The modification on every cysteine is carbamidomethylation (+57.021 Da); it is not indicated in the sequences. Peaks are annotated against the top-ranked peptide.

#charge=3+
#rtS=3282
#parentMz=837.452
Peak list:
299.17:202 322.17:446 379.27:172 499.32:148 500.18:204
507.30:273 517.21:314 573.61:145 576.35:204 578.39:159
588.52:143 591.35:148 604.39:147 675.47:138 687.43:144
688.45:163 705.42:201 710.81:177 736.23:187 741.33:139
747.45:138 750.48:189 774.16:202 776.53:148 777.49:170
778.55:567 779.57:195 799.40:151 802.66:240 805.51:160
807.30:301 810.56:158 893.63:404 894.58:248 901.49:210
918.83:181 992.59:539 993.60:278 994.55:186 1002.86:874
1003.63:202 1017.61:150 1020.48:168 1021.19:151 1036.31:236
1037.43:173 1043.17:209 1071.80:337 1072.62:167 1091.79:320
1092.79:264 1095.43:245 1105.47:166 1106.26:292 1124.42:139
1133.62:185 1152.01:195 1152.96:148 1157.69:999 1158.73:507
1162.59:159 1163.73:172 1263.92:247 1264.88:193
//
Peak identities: [(778.55, "y7"), (893.63, "y8"), (992.59, "y9"), (1091.79, "y10"), (1162.59, "y11"), (1263.92, "y12"), (805.51, "y15++"), (918.83, "y17++"), (1002.86, "y19++"), (1095.43, "y21++"), (1152.01, "y22++"), (322.17, "b3"), (379.27, "b4"), (507.30, "b5"), (604.39, "b6"), (675.47, "b7"), (901.49, "b9"), (710.81, "b14++"), (779.57, "y7 iso1"), (894.58, "y8 iso1"), (993.60, "y9 iso1"), (1092.79, "y10 iso1"), (1264.88, "y12 iso1")]
Rank 1: AHLGKPAPEFQATAVVDGAFKEVK (very strong, 99%)
PTMs: none | Explained intensity: 43% | Backbone bonds with an ion: 13 of 23 | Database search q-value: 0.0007 | Order not shown by the fragments: A1-H2, P8-E9, F10-A12, G18-K24

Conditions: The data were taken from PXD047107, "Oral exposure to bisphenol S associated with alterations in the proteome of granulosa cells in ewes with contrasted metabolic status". Sample from Ovis aries. Granulosa cells lysed in SDS buffer; 50 µg protein run on SDS-PAGE, cut into 4 strips, in-gel reduced, alkylated, trypsin digested, C18 cleaned; nanoLC (C18, 90 min gradient) on LTQ Orbitrap Velos Pro, positive DDA top-20 CID. Sample details: strain: Ile-de-France; material: granulosa cells from preovulatory follicles; fraction: gel band 3. Peptides were produced with trypsin as the protease. Instrument of acquisition: LTQ Orbitrap Velos. Fragment m/z values are accurate only to about 0.5.